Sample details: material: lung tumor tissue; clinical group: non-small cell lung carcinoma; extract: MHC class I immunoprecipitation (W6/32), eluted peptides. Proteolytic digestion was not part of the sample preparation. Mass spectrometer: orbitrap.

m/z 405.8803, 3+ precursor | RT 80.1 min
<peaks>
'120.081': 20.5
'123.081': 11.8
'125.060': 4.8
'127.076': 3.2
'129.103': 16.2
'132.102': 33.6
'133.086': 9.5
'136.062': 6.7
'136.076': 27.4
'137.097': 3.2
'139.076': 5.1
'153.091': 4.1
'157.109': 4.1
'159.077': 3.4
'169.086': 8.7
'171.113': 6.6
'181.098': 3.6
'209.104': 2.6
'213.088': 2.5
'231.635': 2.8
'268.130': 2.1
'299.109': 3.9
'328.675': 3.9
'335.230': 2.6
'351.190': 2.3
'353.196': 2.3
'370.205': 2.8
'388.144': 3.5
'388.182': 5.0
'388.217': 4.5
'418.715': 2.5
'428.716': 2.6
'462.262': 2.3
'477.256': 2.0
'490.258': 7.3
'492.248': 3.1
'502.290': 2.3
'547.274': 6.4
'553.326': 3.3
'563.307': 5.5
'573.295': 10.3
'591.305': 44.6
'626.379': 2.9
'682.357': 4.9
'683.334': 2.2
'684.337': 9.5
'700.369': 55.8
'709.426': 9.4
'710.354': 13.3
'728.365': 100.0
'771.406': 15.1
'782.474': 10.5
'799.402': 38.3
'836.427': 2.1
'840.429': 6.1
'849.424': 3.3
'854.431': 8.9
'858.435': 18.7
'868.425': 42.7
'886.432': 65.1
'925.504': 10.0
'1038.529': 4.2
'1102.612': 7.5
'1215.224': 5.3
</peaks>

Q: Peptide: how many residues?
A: Residues: 10.

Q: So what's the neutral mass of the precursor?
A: The value is 1214.619 Da, the product of (m/z − 1.00728) and 3.

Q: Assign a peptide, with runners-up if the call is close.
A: RWFTHASPTL, 0.99

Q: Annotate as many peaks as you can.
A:
- y1, 132.102
- b3, 490.258
- b4, 591.305
- b5, 728.365
- b6, 799.402
- b7, 886.432
- b8++, 492.248
- b4-H2O, 573.295
- b5-H2O, 710.354
- b7-H2O, 868.425
- a3, 462.262
- a4, 563.307
- a5, 700.369
- a6, 771.406
- a7, 858.435
- internal AS, 159.077
- internal HA, 209.104
- Imm-F, 120.081

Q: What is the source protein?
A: Ribonucleoside-diphosphate reductase large subunit (RRM1, P23921), residues 196 to 205.